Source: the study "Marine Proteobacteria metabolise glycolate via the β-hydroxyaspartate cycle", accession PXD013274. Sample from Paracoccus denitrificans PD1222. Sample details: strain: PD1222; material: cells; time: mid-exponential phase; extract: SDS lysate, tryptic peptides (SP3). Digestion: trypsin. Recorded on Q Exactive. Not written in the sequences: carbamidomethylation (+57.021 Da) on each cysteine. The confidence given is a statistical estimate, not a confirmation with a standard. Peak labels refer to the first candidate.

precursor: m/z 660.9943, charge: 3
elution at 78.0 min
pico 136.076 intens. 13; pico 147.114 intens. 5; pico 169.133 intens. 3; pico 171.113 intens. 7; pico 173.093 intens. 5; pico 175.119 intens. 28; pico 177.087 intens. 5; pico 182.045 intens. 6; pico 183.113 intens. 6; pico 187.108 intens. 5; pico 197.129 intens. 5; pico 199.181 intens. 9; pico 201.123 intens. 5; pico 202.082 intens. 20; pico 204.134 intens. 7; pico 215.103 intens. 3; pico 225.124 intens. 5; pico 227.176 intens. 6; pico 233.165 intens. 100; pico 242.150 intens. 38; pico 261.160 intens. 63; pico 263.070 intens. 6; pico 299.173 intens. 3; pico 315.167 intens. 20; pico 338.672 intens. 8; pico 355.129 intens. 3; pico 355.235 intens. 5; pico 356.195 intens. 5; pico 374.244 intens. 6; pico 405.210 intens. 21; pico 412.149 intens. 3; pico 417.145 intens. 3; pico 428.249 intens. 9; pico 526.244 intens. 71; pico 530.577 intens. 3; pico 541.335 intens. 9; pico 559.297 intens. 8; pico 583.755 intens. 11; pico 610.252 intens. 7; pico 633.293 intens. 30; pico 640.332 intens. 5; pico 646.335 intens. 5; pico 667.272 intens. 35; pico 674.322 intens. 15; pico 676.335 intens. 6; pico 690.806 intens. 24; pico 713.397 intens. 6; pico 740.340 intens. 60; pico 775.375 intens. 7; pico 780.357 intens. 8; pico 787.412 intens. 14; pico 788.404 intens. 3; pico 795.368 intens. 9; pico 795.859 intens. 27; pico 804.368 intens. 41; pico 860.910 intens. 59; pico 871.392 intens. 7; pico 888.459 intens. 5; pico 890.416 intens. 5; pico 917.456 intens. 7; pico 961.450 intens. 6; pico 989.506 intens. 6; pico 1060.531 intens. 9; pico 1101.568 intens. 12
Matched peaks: 175.12 -> y1+, 405.21 -> y3+, 676.34 -> y5+, 338.67 -> y5++, 526.24 -> y8++, 583.76 -> y9++, 633.29 -> y10++, 690.81 -> y11++, 740.34 -> y12++, 804.37 -> y13++, 860.91 -> y14++, 917.46 -> y15++, 261.16 -> b2+, 374.24 -> b3+, 871.39 -> y7-NH3+, 795.37 -> y13-H2O++, 795.86 -> y13-NH3++, 233.17 -> a2+, 187.11 -> int(VD-CO), 199.18 -> int(LL-CO), 215.10 -> int(VD), 227.18 -> int(LL), 242.15 -> int(LQ), 355.24 -> int(LLQ), 136.08 -> Imm-Y
Best match: FLLQVDVDYPDRDTER
Conf.: near certain, 99%
Theoretical neutral mass: 1979.9589 Da; Intensity explained: 69%; Backbone bonds with an ion: 11 of 15; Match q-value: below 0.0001